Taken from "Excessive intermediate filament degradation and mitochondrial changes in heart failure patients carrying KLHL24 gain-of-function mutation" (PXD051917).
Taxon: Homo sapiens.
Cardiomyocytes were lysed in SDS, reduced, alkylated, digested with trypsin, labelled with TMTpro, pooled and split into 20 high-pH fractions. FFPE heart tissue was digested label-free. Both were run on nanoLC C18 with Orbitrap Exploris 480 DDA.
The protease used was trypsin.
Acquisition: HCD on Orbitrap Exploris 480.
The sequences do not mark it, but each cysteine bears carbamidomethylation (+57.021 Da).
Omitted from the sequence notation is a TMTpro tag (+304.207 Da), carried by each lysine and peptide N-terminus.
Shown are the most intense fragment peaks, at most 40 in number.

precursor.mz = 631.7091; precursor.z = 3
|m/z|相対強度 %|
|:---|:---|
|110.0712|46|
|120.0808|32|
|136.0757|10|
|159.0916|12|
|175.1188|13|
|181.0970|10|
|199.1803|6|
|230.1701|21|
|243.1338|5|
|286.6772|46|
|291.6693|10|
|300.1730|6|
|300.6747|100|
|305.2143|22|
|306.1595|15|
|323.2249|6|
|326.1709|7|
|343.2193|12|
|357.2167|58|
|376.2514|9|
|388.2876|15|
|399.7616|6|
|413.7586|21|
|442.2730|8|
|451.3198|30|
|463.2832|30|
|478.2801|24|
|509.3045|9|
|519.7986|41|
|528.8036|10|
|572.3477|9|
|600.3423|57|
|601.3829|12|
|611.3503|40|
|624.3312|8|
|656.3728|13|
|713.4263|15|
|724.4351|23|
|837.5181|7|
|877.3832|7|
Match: ASHLLETLLCK
Reliability: 99%
Monoisotopic mass: 1892.1050 Da
Error: +0.2 ppm
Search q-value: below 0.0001
Neutral mass: 1892.105 Da
Order not shown by the fragments: none
Identified fragments: 110.0712 [immonium H], 243.1338 [int(LE)], 291.6693 [b3-H2O^2+], 300.6747 [b3^2+], 305.2143 [tag ion], 357.2167 [b4^2+], 376.2514 [b1], 413.7586 [b5^2+], 451.3198 [y1], 463.2832 [b2], 478.2801 [b6^2+], 519.7986 [b7-H2O^2+], 528.8036 [b7^2+], 572.3477 [a3], 600.3423 [b3], 611.3503 [y2], 713.4263 [b4], 724.4351 [y3], 837.5181 [y4]